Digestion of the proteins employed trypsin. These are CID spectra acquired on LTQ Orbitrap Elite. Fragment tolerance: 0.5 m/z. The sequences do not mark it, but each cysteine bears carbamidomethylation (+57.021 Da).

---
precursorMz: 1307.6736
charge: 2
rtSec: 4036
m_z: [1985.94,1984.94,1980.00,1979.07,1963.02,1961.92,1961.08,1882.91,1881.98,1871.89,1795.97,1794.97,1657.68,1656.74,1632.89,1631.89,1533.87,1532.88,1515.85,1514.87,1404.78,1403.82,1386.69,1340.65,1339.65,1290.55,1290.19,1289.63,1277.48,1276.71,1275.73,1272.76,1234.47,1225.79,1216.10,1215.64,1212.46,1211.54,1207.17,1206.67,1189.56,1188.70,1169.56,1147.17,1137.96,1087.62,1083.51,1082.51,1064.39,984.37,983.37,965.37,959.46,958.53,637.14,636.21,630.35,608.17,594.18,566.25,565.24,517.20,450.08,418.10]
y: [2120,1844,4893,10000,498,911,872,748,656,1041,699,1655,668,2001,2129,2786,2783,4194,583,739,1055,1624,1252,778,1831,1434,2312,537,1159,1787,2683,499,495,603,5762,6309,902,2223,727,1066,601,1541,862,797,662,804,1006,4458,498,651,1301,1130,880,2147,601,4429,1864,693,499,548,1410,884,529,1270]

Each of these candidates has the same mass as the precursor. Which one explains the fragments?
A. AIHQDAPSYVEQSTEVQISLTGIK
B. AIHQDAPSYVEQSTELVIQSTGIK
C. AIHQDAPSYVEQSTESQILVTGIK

Choose C, AIHQDAPSYVEQSTESQILVTGIK. A count of matched b and y ions gives 23 for A, 23 for B and 26 for C.

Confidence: confident
Peak identities: 517.20: y5 | 630.35: y6 | 958.53: y9 | 1087.62: y10 | 1188.70: y11 | 1275.73: y12 | 1403.82: y13 | 1532.88: y14 | 1631.89: y15 | 1794.97: y16 | 1881.98: y17 | 1979.07: y18 | 1147.17: y21²⁺ | 1215.64: y22²⁺ | 565.24: b5 | 636.21: b6 | 983.37: b9 | 1082.51: b10 | 1211.54: b11 | 1339.65: b12 | 1656.74: b15 | 1871.89: b17 | 1984.94: b18 | 1386.69: y13-NH3 | 1514.87: y14-H2O | 1961.08: y18-H2O | 1206.67: y22-H2O²⁺ | 965.37: b9-H2O | 1064.39: b10-H2O | 566.25: b5 iso1 | 637.14: b6 iso1 | 959.46: y9 iso1 | 984.37: b9 iso1 | 1083.51: b10 iso1 | 1189.56: y11 iso1 | 1212.46: b11 iso1 | 1276.71: y12 iso1 | 1340.65: b12 iso1 | 1404.78: y13 iso1 | 1533.87: y14 iso1 | 1632.89: y15 iso1 | 1657.68: b15 iso1 | 1795.97: y16 iso1 | 1882.91: y17 iso1 | 1961.92: y18-H2O iso1 | 1980.00: y18 iso1 | 1985.94: b18 iso1